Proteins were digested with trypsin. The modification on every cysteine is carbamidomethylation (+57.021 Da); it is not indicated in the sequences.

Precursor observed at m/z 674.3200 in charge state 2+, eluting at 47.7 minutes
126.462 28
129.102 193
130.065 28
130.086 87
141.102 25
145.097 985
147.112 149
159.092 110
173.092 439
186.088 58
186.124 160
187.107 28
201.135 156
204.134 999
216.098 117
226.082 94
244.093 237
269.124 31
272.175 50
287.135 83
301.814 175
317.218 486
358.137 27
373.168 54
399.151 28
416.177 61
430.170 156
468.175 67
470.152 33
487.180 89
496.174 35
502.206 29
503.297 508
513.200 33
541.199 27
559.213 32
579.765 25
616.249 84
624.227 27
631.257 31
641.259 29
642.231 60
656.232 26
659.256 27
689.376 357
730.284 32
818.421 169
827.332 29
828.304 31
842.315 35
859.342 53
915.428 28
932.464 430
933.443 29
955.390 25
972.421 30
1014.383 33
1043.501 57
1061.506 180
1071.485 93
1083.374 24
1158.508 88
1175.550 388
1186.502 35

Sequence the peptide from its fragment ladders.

The neutral mass is 1346.625 Da for the 2+ precursor at m/z 674.3200.

y ladder, starting at 19.018 for water plus a proton, read from the C-terminus:
y1 147.112: +128.094 = K
y2 204.134: +57.022 = G
y3 317.218: +113.084 = L/I
y4 503.297: +186.079 = W
y5 689.376: +186.079 = W
y6 818.421: +129.045 = E
y7 932.464: +114.043 = N
y8 1061.506: +129.042 = E
y9 1175.550: +114.044 = N
What is left from the last y ion to MH+: 172.08 = a gap consistent with A + T

Starting from a proton (1.007), the b series reads from the N-terminus:
b2 173.092: +172.085 = a gap consistent with A + T
b3 287.135: +114.043 = N
b4 416.177: +129.042 = E

That gives [172.085 Da]NENEWWLGK; these steps do not settle the rest. Each L may be isoleucine.

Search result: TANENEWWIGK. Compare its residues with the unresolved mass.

- TA: calculated 172.085, observed 172.085
Whole peptide: calculated 1346.626 Da, measured 1346.625.

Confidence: very high, 99%
Fragment annotation:
204.134  y2
145.097  a2
503.297  y4
317.218  y3
173.092  b2
932.464  y7
1175.550  y9
689.376  y5
244.093  int(NE)
129.102  y1-H2O
1061.506  y8
818.421  y6
186.124  y2-H2O
430.170  int(NEW)
147.112  y1
216.098  int(NE-CO)
159.092  immonium W
226.082  int(NE-H2O)
487.180  int(NENE)
130.086  y1-NH3
616.249  int(NEWW)
287.135  b3
416.177  b4
642.231  b6-NH3
186.088  int(AN)
1043.501  y8-H2O
373.168  int(WW)
559.213  int(ENEW)
269.124  b3-H2O
641.259  b6-H2O
502.206  int(EWW)
827.332  b7-H2O
187.107  y2-NH3
915.428  y7-NH3
399.151  b4-NH3
358.137  int(NEN)
579.765  y9-NH3(2+)